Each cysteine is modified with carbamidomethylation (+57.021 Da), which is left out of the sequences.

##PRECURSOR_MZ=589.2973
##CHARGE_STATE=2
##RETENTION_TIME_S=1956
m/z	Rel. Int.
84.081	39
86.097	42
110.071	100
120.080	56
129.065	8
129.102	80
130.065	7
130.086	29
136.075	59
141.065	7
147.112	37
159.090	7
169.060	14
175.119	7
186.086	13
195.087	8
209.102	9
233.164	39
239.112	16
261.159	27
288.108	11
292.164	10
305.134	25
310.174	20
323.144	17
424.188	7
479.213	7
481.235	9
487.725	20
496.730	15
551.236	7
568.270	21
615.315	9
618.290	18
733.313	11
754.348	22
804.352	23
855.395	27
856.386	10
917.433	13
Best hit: LFIADQSNNR
Match confidence: 99%
PTMs: none; Molecular formula: C50H80N16O17; Error: -7.4 ppm; Explained intensity: 26%; Bonds covered: 5 of 9; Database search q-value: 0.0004; Protein's organism: Nitrospira moscoviensis; Order not fixed by the main ion series: L1-F2, Q6-N9
Annotation:
86.097 L/I immonium
120.080 F immonium
175.119 y1
233.164 a2
261.159 b2
618.290 y5
733.313 y6
804.352 y7
917.433 y8

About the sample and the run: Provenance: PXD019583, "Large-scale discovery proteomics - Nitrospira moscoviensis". The origin of the sample is Nitrospira moscoviensis. The sample: run type: fraction series; strain: M-1; genome: NZ_CP011801.1; material: cells; medium: NOB mineral salts medium with nitrite; setting: membrane bioreactor, steady state; extract: soluble protein fraction, high pH reversed-phase fractionated; fraction: high pH fraction 5. The digest was prepared with trypsin. The mass spectrometer was Q Exactive.